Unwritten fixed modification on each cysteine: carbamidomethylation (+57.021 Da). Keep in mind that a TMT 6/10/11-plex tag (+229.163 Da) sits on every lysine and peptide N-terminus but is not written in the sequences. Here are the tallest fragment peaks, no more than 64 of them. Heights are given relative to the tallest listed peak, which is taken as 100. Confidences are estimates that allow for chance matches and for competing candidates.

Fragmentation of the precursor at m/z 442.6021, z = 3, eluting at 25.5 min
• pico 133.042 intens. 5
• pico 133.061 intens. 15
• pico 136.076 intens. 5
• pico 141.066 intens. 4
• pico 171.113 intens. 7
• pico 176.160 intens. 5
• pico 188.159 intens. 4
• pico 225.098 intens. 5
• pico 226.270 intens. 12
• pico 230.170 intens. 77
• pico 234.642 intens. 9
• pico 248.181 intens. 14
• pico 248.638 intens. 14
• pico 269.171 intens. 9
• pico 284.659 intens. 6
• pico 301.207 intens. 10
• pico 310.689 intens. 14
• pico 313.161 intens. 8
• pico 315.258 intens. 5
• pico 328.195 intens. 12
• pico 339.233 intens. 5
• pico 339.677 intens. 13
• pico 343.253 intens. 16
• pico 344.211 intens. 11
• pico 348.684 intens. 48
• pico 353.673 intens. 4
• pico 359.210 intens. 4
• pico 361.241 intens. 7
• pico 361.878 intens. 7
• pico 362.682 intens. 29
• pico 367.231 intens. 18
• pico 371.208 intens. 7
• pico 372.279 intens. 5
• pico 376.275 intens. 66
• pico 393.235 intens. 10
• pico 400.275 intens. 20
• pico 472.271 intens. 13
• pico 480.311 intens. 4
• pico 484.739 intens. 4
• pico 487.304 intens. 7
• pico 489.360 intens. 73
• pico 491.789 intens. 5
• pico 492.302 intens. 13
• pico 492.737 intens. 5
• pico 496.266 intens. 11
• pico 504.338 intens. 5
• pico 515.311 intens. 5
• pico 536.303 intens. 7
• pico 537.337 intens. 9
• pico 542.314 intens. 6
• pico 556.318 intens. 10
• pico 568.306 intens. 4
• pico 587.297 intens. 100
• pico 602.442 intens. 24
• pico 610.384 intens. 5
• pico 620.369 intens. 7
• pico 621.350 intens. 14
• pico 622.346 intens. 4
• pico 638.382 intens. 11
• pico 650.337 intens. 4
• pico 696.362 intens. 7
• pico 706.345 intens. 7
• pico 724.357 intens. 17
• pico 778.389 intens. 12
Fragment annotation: 376.275 = y1 +K | 489.360 = y2 +L | 602.442 = y3 +L | 344.211 = b1 +N | 472.271 = b2 +Q | 587.297 = b3 +D | 724.357 = b4 +H | 362.682 = b4^2 | 706.345 = b4-H2O | 353.673 = b4-H2O^2 | 696.362 = a4 | 230.170 = cleaved tag
Putative peptide: NQDHLLK
Confidence in the match: confident
PTMs: only the fixed ones | Mass error: -1.8 ppm | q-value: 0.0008 | Protein match: Rapamycin-insensitive companion of mTOR (RICTOR, Q6R327) | Residues: 693-699 | Taxon: Homo sapiens | Precursor neutral mass: 1324.784 Da | Order taken from the database: none

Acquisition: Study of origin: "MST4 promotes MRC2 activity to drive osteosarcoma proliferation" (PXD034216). Sampled organism(s): Homo sapiens. Recorded for this sample: strain: SaOS-2; material: osteosarcoma cells; tmt mix: MST4 overexpression and empty vector control, three replicates each. The peptides come from proteins digested with trypsin. Acquired on Orbitrap Fusion with HCD.